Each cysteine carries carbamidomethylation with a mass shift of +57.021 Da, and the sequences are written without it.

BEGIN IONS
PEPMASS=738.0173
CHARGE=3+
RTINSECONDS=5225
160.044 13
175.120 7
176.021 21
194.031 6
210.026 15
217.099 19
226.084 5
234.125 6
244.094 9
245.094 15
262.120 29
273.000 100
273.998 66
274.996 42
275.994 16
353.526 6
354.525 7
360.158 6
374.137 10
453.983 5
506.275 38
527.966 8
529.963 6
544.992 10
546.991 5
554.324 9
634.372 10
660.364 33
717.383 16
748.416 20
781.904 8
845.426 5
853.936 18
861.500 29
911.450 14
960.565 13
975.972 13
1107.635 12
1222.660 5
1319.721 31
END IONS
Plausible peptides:
* FNEDGSENPDFVLNKPAYR (99%)
Modifications: none | Error: +3.1 ppm | Bond coverage: 14 of 18 | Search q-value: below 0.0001 | Measured neutral mass: 2211.030 Da | Order not fixed by the main ion series: F1-N2, G5-S6, P16-Y18
Matched peaks: 175.12 y1 | 506.28 y4 | 634.37 y5 | 748.42 y6 | 861.50 y7 | 960.57 y8 | 1107.64 y9 | 554.32 y9 2+ | 1222.66 y10 | 1319.72 y11 | 660.36 y11 2+ | 717.38 y12 2+ | 781.90 y13 2+ | 853.94 y15 2+ | 911.45 y16 2+ | 975.97 y17 2+ | 262.12 b2 | 845.43 y15-NH3 2+ | 245.09 b2-NH3 | 374.14 b3-NH3 | 234.13 a2 | 226.08 internal NE-H2O | 244.09 internal NE | 360.16 internal PDF

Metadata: The proteins had been digested by trypsin. What were the spectra measured on? Q Exactive.